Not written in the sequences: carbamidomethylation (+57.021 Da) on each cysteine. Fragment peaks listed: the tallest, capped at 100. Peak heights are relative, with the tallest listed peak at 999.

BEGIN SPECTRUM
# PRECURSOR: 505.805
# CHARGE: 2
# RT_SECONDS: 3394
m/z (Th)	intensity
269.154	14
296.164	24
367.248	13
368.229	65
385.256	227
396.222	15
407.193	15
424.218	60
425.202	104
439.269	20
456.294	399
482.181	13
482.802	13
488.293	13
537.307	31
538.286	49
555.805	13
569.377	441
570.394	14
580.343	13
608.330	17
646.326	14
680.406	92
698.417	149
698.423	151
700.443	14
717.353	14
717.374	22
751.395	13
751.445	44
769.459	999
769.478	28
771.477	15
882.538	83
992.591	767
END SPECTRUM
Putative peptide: QIAELAPLR - 0.99
Monoisotopic mass: 1009.5920 Da
Bonds covered: 6 of 8
Neutral mass: 1009.595 Da
Stretches of unproven order: P7-R9
Ion assignments: 296.164 is b(3)-NH3 | 367.248 is y(3)-H2O | 368.229 is y(3)-NH3 | 385.256 is y(3) | 424.218 is b(4)-H2O | 425.202 is b(4)-NH3 | 439.269 is y(4)-NH3 | 456.294 is y(4) | 537.307 is b(5)-H2O | 538.286 is b(5)-NH3 | 569.377 is y(5) | 608.330 is b(6)-H2O | 680.406 is y(6)-H2O | 698.417 is y(6) | 751.445 is y(7)-H2O | 769.459 is y(7) | 882.538 is y(8)

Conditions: Enzymatic digestion was performed using trypsin. Measured on timsTOF HT.